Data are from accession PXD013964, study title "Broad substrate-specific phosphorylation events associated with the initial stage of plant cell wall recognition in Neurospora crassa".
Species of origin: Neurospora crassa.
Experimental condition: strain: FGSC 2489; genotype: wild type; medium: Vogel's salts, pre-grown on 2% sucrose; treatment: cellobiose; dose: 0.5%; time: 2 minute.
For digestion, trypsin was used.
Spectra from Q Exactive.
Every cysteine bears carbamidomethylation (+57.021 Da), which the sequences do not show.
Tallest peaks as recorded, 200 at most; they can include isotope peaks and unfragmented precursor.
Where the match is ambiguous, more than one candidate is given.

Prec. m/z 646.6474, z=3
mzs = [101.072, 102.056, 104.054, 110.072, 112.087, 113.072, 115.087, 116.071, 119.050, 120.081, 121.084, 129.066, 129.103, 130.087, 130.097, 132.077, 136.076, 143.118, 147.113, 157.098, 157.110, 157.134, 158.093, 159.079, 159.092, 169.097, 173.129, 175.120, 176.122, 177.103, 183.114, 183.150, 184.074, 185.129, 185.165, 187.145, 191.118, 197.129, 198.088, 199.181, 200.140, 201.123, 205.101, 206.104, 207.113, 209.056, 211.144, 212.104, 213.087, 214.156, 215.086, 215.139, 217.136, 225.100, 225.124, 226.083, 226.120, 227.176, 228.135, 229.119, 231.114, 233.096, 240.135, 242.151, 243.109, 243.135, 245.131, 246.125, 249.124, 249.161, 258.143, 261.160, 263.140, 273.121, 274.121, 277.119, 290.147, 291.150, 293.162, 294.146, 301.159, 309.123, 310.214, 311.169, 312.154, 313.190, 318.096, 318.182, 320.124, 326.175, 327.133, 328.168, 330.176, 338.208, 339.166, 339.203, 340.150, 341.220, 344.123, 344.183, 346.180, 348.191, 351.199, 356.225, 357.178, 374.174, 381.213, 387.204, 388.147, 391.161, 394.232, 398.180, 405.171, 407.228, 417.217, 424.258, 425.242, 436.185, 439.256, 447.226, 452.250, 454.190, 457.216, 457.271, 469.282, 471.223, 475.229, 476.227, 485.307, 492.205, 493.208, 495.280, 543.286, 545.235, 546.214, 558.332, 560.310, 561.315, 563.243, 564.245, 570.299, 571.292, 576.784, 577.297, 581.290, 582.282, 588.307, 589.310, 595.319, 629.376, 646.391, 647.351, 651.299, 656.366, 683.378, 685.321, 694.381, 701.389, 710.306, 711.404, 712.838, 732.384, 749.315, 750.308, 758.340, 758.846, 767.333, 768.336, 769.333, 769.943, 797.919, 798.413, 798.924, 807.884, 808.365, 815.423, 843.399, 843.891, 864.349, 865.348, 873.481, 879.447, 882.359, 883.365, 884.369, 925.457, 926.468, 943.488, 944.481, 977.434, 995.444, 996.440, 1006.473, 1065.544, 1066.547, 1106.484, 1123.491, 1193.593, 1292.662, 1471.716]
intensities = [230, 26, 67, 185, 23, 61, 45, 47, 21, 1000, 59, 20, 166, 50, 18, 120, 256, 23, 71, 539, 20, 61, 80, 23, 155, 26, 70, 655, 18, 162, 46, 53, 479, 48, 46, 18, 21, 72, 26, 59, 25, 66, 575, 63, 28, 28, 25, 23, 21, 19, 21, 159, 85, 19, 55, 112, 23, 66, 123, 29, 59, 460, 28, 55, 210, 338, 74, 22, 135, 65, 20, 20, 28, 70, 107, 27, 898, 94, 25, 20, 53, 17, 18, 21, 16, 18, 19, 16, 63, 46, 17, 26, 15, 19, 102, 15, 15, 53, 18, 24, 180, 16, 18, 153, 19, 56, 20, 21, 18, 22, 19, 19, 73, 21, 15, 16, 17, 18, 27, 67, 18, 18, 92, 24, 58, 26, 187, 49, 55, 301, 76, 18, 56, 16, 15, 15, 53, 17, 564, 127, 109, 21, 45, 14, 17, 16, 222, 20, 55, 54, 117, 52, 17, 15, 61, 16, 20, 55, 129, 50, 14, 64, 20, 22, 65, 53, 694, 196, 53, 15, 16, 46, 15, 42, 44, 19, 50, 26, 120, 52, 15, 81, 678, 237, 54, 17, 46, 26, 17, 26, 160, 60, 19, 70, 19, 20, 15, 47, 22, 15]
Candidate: TMLELLNQLDGFASDDR
Conf.: confident
Alternative assignments: -
Chemical formula: C82H132N22O30S
Calculated mass: 1936.9200 Da
Precursor mass error: +0.2 ppm
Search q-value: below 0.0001
Order taken from the database: T1-M2, E4-L5, N7-Q8
Assignments: 101.072 (imm(Q)), 102.056 (imm(E)), 104.054 (imm(M)), 112.087 (imm(R-NH3)), 120.081 (imm(F)), 121.084 (imm(F) 13C), 157.110 (y1-H2O+), 158.093 (y1-NH3+), 175.120 (y1+), 176.122 (y1+ 13C), 199.181 (int. LL-CO), 200.140 (int. LN-CO), 201.123 (int. LD-CO), 205.101 (a2+), 206.104 (a2+ 13C), 214.156 (int. QL-CO), 215.086 (b2-H2O+), 215.139 (int. LE-CO), 217.136 (int. ML-CO), 225.124 (int. LE-H2O), 227.176 (int. LL), 228.135 (int. LN), 229.119 (int. LD), 233.096 (b2+), 242.151 (int. QL), 243.109 (int. NQ), 243.135 (int. LE), 245.131 (int. ML), 273.121 (y2-NH3+), 290.147 (y2+), 291.150 (y2+ 13C), 318.096 (int. SDD), 318.182 (a3+), 320.124 (int. DGF), 328.168 (b3-H2O+), 341.220 (int. LLN), 346.180 (b3+), 357.178 (int. QLD), 374.174 (int. MLE), 388.147 (y3-NH3+), 391.161 (int. DGFA), 405.171 (y3+), 457.216 (b4-H2O+), 471.223 (int. NQLD), 492.205 (y4+), 493.208 (y4+ 13C), 545.235 (y5-H2O+), 546.214 (y5-NH3+), 560.310 (a5+), 561.315 (a5+ 13C), 563.243 (y5+), 564.245 (y5+ 13C), 570.299 (b5-H2O+), 588.307 (b5+), 589.310 (b5+ 13C), 683.378 (b6-H2O+), 701.389 (b6+), 710.306 (y6+), 749.315 (y7-H2O+), 750.308 (y7-NH3+), 767.333 (y7+), 768.336 (y7+ 13C), 769.333 (y7+ 13C2), 798.413 (b7-NH3+), 864.349 (y8-H2O+), 865.348 (y8-H2O+ 13C), 882.359 (y8+), 883.365 (y8+ 13C), 884.369 (y8+ 13C2), 926.468 (b8-NH3+), 943.488 (b8+), 977.434 (y9-H2O+), 995.444 (y9+), 996.440 (y9+ 13C), 1106.484 (y10-NH3+)